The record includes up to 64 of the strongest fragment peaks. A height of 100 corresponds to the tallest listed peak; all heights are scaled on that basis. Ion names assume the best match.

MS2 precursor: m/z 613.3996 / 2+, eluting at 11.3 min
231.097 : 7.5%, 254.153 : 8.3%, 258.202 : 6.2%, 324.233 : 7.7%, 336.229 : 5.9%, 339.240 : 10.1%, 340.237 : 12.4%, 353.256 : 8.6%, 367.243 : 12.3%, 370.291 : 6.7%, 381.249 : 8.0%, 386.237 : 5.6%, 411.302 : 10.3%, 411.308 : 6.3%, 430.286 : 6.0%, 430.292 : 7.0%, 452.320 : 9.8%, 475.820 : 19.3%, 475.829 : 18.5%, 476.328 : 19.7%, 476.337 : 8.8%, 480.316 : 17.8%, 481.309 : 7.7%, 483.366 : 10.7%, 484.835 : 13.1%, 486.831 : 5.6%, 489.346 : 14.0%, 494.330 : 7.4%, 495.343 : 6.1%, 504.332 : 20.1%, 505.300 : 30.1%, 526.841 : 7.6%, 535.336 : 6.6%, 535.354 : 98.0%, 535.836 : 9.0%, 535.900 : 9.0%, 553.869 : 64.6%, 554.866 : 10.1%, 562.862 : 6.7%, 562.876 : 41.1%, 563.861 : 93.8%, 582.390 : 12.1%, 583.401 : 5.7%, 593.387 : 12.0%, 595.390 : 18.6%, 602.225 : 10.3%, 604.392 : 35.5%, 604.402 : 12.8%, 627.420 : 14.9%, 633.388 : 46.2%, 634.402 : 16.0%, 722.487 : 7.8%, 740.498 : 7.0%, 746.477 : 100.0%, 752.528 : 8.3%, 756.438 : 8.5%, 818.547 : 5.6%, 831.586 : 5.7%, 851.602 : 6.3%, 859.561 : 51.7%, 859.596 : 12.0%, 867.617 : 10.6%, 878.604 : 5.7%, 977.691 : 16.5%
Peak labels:
505.300  y4
633.388  y5 +K
746.477  y6 +I
859.561  y7 +I
430.286  y7 2+
486.831  y8 2+ +L
535.354  y9 2+ +P
563.861  y10 2+ +G
254.153  b3 +VGP
480.316  b5 +LI
977.691  b9
489.346  b9 2+
553.869  b10 2+ +E
231.097  y2-H2O
526.841  y9-NH3 2+
554.866  y10-H2O 2+
831.586  b8-H2O
604.392  p-H2O 2+
381.249  int. GPLI
386.237  int. KKE
483.366  int. IIKK
Sequences that fit:
* VGPLIIKKKET [0.99]
Modified residues: none
Calculated mass: 1224.7806 Da
Precursor mass error: +3.3 ppm
Matched intensity: 58%
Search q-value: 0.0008

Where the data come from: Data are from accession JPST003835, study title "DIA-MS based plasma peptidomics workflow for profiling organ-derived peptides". Organism: Mus musculus. There was no protease digestion in this experiment. The spectra were recorded on timsTOF HT.